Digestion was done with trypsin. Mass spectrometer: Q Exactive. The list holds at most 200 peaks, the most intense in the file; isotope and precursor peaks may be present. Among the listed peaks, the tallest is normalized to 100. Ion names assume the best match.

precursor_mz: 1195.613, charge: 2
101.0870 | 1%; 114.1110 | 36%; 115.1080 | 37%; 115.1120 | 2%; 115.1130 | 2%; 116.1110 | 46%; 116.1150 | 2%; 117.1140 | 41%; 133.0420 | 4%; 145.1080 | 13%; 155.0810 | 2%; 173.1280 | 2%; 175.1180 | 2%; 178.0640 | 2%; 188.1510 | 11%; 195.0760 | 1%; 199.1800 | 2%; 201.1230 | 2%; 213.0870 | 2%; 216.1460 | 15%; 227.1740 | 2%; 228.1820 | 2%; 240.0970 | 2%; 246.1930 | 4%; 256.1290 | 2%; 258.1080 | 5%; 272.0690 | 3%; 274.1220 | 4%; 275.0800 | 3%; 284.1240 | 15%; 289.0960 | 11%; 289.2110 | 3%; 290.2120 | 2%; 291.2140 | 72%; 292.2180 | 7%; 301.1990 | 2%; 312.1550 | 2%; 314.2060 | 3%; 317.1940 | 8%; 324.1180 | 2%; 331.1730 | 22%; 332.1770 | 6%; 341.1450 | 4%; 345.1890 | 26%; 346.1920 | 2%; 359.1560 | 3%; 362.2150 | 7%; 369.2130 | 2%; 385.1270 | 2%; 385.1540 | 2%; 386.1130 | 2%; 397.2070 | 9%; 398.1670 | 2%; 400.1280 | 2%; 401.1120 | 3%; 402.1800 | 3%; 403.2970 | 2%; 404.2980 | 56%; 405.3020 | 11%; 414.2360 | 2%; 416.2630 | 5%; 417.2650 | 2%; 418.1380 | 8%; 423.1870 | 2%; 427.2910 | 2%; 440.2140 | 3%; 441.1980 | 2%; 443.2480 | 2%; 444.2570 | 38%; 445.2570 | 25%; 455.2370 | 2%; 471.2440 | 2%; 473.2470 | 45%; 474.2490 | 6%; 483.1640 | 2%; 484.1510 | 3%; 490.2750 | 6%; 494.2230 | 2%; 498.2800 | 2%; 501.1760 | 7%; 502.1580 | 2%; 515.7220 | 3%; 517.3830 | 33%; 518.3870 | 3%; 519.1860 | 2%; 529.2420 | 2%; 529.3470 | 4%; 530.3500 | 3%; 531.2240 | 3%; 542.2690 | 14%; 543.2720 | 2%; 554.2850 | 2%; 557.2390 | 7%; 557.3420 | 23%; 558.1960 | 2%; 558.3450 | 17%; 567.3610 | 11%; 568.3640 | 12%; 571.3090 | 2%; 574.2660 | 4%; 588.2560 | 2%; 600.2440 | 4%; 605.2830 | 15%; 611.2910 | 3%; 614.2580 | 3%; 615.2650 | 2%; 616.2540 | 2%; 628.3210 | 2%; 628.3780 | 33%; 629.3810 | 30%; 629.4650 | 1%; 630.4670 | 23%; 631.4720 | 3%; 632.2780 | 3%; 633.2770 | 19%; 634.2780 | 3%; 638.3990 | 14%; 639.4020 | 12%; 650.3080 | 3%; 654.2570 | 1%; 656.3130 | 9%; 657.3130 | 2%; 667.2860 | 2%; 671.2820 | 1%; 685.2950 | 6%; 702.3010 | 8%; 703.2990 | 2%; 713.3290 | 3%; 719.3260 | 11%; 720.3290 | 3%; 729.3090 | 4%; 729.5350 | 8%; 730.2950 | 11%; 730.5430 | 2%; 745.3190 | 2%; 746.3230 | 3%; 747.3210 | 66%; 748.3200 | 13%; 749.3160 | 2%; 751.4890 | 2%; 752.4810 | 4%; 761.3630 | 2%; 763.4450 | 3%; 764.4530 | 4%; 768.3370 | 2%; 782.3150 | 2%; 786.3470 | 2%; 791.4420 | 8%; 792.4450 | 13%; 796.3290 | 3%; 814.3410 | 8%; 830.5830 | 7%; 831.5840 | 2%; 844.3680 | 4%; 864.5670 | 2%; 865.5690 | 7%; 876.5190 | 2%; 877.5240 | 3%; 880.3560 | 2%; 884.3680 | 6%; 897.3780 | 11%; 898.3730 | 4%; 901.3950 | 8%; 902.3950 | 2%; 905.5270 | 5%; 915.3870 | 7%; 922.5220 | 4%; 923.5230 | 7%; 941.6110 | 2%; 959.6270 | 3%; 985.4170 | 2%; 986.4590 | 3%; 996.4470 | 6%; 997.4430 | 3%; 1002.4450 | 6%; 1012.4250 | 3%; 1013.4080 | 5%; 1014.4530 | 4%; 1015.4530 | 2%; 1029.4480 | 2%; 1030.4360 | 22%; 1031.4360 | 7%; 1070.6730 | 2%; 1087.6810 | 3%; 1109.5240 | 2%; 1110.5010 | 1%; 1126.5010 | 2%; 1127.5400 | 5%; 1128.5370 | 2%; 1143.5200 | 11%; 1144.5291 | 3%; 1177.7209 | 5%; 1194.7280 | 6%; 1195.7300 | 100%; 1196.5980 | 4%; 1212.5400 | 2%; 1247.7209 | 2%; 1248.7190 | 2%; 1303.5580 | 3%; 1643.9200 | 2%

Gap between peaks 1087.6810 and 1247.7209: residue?
A difference of 160.0399 is observed; it matches cysteine (C) with carbamidomethylation, residue mass 160.0306.

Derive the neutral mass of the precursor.
2389.211 Da; that is (m/z − 1.00728) times 2.

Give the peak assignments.
291.2140: y1, 404.2980: y2, 517.3830: y3, 630.4670: y4, 729.5350: y5, 830.5830: y6, 959.6270: y7, 1087.6810: y8, 1247.7209: y9, 1643.9200: y13, 216.1460: b1, 345.1890: b2, 473.2470: b3, 633.2770: b4, 747.3210: b5, 844.3680: b6, 901.3950: b7, 1030.4360: b8, 1143.5200: b9, 1303.5580: b10, 941.6110: y7-18, 455.2370: b3-18, 616.2540: b4-17, 729.3090: b5-18, 730.2950: b5-17, 884.3680: b7-17, 1012.4250: b8-18, 1013.4080: b8-17, 1126.5010: b9-17, 188.1510: a1, 317.1940: a2, 605.2830: a4, 719.3260: a5, 1002.4450: a8, 155.0810: int PG, 173.1280: int TV-28, 199.1800: int LL-28, 201.1230: int TV, 227.1740: int LL, 240.0970: int EQ-18, 258.1080: int EQ, 274.1220: int LC[Carbamidomethyl], 275.0800: int C[Carbamidomethyl]N, 284.1240: int PGE, 289.0960: int QC[Carbamidomethyl], 314.2060: int TVL, 341.1450: int QET-18, 359.1560: int QET, 397.2070: int PGEL, 398.1670: int NPGE, 400.1280: int EQC[Carbamidomethyl]-18, 402.1800: int LC[Carbamidomethyl]Q, 418.1380: int EQC[Carbamidomethyl], 427.2910: int TVLL, 443.2480: int ETVL, 519.1860: int C[Carbamidomethyl]QET, 531.2240: int ELC[Carbamidomethyl]Q, 557.2390: int PGELC[Carbamidomethyl], 685.2950: int PGELC[Carbamidomethyl]Q, 133.0420: immonium C(cam), 145.1080: intact tag, 114.1110: reporter, 115.1080: reporter, 115.1120: reporter, 115.1130: reporter, 116.1110: reporter, 116.1150: reporter, 117.1140: reporter, 292.2180: y1 isotope, 346.1920: b2 isotope, 405.3020: y2 isotope, 474.2490: b3 isotope, 518.3870: y3 isotope, 631.4720: y4 isotope, 634.2780: b4 isotope, 720.3290: a5 isotope, 730.5430: y5 isotope, 748.3200: b5 isotope, 831.5840: y6 isotope, 902.3950: b7 isotope, 1031.4360: b8 isotope, 1144.5291: b9 isotope, 1248.7190: y9 isotope

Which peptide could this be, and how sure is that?
  [iTRAQ4plex]-AEQC[Carbamidomethyl]NPGELC[Carbamidomethyl]QETVLLIK[iTRAQ4plex] (0.99)